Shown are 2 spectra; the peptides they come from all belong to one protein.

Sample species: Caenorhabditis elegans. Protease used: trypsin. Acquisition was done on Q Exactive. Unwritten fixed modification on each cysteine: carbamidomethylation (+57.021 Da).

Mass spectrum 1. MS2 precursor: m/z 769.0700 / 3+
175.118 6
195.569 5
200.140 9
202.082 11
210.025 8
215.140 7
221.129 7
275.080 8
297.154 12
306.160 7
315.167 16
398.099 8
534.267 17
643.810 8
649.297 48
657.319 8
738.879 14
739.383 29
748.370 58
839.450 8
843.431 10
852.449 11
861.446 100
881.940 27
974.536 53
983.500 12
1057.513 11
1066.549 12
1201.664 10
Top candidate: NSISSATVLACNLLLVDEVMR [secure]
Fragment matches: 175.118 y1 | 202.082 b2 | 275.080 int. CN | 297.154 b3-H2O | 306.160 y2 | 315.167 b3 | 534.267 y4 | 649.297 y5 | 748.370 y6 | 843.431 y7-H2O | 861.446 y7 | 974.536 y8 | 1201.664 y10

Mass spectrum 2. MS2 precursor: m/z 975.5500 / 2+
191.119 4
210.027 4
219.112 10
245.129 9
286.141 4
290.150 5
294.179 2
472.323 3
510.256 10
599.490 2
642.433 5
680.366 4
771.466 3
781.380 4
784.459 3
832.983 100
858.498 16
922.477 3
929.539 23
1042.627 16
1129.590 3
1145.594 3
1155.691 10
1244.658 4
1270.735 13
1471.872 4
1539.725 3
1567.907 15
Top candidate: GIDPPSLDLLASEGILALR [secure]
Fragment matches: 286.141 b3 | 472.323 y4 | 510.256 int. PPSLD | 642.433 y6 | 680.366 b7 | 771.466 y7 | 784.459 y15²⁺ | 832.983 y16²⁺ | 858.498 y8 | 929.539 y9 | 1042.627 y10 | 1155.691 y11 | 1270.735 y12 | 1567.907 y15

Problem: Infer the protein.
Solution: T-complex protein 1 subunit zeta (cct-6, P46550).

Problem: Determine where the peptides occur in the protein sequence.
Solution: GIDPPSLDLLASEGILALR (300-318), NSISSATVLACNLLLVDEVMR (507-527).

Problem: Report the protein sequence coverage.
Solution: They account for 40 of the protein's 539 residues (7%).